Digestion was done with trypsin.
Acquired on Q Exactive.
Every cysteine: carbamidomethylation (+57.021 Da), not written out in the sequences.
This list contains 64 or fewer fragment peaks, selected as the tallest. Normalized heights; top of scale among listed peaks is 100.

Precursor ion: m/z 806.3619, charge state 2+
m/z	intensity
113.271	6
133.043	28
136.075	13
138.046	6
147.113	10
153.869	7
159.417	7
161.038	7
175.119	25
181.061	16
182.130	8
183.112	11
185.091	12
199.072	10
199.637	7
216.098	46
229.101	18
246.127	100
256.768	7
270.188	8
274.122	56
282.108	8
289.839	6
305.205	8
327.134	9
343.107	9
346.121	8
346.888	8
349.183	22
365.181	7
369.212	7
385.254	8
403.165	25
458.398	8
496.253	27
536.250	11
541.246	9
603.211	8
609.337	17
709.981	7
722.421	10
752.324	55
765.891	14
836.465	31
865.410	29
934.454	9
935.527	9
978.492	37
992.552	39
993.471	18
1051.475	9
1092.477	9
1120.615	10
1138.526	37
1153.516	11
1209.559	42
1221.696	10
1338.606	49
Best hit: CLEACLISEETMR, 0.99
Formula: C64H110N18O24S3
Theoretical neutral mass: 1610.7103 Da
Precursor neutral mass: 1610.709 Da
Order not fixed by the main ion series: C1-L2, S8-E9, E10-M12
Fragment assignments:
175.119 → y(1)
536.250 → y(4)
752.324 → y(6)
865.410 → y(7)
978.492 → y(8)
1138.526 → y(9)
1209.559 → y(10)
1338.606 → y(11)
274.122 → b(2)
403.165 → b(3)
133.043 → a(1)
246.127 → a(2)